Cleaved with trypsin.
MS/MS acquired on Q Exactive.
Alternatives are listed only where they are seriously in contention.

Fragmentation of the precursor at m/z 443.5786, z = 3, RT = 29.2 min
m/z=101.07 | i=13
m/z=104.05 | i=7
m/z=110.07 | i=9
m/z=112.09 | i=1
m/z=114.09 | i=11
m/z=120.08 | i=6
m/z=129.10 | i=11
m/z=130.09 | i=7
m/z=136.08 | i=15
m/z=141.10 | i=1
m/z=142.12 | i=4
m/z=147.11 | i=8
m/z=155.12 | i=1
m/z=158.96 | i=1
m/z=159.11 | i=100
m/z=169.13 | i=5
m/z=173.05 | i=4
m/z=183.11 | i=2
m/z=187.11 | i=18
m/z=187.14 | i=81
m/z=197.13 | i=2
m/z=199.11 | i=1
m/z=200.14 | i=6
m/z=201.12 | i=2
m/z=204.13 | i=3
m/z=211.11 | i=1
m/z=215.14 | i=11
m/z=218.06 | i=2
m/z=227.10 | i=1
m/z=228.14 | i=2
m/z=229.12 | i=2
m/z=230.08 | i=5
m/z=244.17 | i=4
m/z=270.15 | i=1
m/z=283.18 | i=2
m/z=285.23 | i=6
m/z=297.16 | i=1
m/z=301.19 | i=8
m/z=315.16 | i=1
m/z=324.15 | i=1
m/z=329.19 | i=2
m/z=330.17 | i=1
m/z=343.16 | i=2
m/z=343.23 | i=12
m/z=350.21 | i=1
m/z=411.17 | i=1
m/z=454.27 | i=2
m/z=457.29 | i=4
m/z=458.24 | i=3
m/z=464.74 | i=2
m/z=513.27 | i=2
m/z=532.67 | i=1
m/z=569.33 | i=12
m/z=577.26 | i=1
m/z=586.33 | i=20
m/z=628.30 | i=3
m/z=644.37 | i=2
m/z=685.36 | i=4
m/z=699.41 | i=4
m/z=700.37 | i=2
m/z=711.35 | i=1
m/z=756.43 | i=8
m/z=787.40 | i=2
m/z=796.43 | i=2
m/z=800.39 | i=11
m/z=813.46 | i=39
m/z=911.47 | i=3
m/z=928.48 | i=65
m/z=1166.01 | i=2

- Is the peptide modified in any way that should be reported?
  None.

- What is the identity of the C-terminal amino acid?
  Lysine, K.

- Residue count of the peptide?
  13 residues in total.

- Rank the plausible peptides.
  SVTIDGGIERPGK
Est. probability: 99%
Competing matches: n/a

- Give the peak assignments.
  159.11 (a2), 187.14 (internal TI-CO), 928.48 (y9), 813.46 (y8), 586.33 (y5), 187.11 (b2), 215.14 (internal TI), 129.10 (y1-H2O), 147.11 (y1), 756.43 (y7), 301.19 (y3), 130.09 (y1-NH3), 230.08 (internal DGG), 457.29 (y4), 173.05 (internal DG), 699.41 (y6), 204.13 (y2), 911.47 (y9-NH3), 464.74 (y9²⁺), 228.14 (internal GGI), 197.13 (internal TI-H2O), 201.12 (internal VT), 796.43 (y8-NH3), 343.16 (internal IDGG), 229.12 (internal ID), 183.11 (internal VT-H2O), 283.18 (y3-H2O), 330.17 (internal TID), 270.15 (b3-H2O), 350.21 (y6²⁺)

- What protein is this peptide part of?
  Soluble ligand binding domain-containingprotein (TPE_1069, S5ZTV9, Treponema pedis), residues 204 to 216.

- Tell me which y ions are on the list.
  y1, y2, y3, y4, y5, y6, y7, y8 and y9.

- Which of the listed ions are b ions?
  b2.